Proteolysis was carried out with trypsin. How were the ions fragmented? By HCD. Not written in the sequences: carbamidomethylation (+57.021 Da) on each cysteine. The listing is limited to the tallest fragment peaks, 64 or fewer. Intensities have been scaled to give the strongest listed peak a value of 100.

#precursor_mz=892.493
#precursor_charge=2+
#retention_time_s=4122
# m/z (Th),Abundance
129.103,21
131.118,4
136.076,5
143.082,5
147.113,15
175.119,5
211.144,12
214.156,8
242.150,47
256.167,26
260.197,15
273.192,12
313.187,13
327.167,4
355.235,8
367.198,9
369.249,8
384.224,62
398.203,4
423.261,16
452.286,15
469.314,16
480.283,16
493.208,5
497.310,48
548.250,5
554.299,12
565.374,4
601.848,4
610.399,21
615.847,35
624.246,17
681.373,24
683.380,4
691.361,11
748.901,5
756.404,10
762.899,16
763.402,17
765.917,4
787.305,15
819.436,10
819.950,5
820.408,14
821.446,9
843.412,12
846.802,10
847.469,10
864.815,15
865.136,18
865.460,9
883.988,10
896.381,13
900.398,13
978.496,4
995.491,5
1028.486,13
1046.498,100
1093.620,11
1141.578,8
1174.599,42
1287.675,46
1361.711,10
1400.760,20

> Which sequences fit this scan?
AALQILKPEEHMYLK 0.99

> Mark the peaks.
y1+ 147.113 | y2+ 260.197 | y3+ 423.261 | y4+ 554.299 | y5+ 691.361 | y6+ 820.408 | y8+ 1046.498 | y9+ 1174.599 | y10+ 1287.675 | y11+ 1400.760 | y13++ 821.446 | b2+ 143.082 | b3+ 256.167 | b4+ 384.224 | b5+ 497.310 | b6+ 610.399 | b10+ 1093.620 | b11++ 615.847 | b12+ 1361.711 | b12++ 681.373 | b13++ 762.899 | b14++ 819.436 | y1-H2O+ 129.103 | y8-H2O+ 1028.486 | y12-NH3++ 756.404 | b4-NH3+ 367.198 | b5-NH3+ 480.283 | a5+ 469.314 | p-NH3++ 883.988 | int LQ-CO 214.156 | int LQ 242.150 | int ALQ 313.187 | int LQI 355.235 | int PEEH 493.208 | int PEEHM 624.246 | int PEEHMY 787.305 | Imm-Y 136.076 | b13++ isotope 763.402

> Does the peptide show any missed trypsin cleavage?
It has none.

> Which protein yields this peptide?
Nucleolar pre-ribosomal-associated protein 1 (URB1, O60287), residues 1737 to 1751.

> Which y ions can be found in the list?
y1, y2, y3, y4, y5, y6, y8, y9, y10, y11 and y13.

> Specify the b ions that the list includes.
b2, b3, b4, b5, b6, b10, b11, b12, b13 and b14.